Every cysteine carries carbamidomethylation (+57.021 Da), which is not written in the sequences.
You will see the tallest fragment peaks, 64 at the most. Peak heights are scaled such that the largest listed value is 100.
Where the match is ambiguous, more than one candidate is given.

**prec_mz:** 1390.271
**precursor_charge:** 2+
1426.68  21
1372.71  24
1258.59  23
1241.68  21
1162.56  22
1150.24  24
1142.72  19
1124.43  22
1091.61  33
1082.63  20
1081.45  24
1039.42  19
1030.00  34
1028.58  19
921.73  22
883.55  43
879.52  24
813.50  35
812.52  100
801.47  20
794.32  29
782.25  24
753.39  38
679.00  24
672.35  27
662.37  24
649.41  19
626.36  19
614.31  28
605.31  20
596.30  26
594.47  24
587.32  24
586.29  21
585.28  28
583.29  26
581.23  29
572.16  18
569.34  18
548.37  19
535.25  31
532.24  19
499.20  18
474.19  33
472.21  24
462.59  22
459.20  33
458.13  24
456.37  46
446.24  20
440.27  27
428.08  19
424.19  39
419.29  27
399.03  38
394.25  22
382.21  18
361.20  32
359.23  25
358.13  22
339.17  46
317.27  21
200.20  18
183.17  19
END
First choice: QTPLQANFGANVLALVNSEPQLLTLK (90%)
Molecular formula: C125H207N33O38
Theoretical neutral mass: 2778.5280 Da
Bond coverage: 7 of 25
Source protein: DNA gyrase subunit A (gyrA, Q10X34)
Location: 327-352
Species: Trichodesmium erythraeum
Measured neutral mass: 2778.527 Da
Identified fragments: 361.20 = y3, 440.27 = b4, 474.19 = y4, 587.32 = y5, 753.39 = b7, 812.52 = y7, 813.50 = y7 isotope, 1028.58 = y9 or b10, 1142.72 = y10, 1241.68 = y11 or b12

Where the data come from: Taxon: Trichodesmium erythraeum IMS101. Digestion protease: trypsin. Spectra from Orbitrap Fusion. Fragment m/z values are accurate only to about 0.5.